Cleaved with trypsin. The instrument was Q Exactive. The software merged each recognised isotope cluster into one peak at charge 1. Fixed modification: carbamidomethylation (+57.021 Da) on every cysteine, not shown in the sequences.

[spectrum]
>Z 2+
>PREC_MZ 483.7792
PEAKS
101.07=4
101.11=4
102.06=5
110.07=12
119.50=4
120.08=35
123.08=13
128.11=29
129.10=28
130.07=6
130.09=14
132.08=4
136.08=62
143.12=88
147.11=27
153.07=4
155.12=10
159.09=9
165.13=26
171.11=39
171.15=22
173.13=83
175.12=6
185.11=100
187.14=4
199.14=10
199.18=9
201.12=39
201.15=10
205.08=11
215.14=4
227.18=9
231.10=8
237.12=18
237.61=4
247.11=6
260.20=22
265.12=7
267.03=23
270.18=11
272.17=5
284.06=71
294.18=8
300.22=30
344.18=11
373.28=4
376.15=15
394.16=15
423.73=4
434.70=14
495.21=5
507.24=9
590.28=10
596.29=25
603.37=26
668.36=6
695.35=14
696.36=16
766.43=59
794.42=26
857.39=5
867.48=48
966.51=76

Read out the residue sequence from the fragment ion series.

Given a precursor m/z of 483.7792 and a charge of 2+, the neutral mass equals 965.544 Da.

From a start of water plus a proton (19.018), the y ions read from the C-terminal end:
y1 147.11: +128.09 = K
y2 260.20: +113.09 = L/I
y3 373.28: +113.08 = L/I
y5 603.37: +230.09 = a gap (could be E + T, or M + V, in either order)
y6 766.43: +163.06 = Y
y7 867.48: +101.05 = T
How far from the last y ion to MH+? 99.07 = V

From these steps alone: VTY[230.09]LLK. L is written for L/I.

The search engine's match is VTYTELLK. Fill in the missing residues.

230.09 Da is TE, whose residues add up to 230.090.
Peptide mass: 965.543 Da (calculated).

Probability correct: 0.99
Assigned peaks: y1 = 147.11, y2 = 260.20, y3 = 373.28, y5 = 603.37, y6 = 766.43, y7 = 867.48, b2 = 201.12, y1-H2O = 129.10, y1-NH3 = 130.09, a2 = 173.13, internal-TEL = 344.18, internal-YTE-H2O = 376.15, internal-YTE = 394.16, internal-TYTE = 495.21, internal-YTEL = 507.24, imm. K = 101.11, imm. E = 102.06, imm. Y = 136.08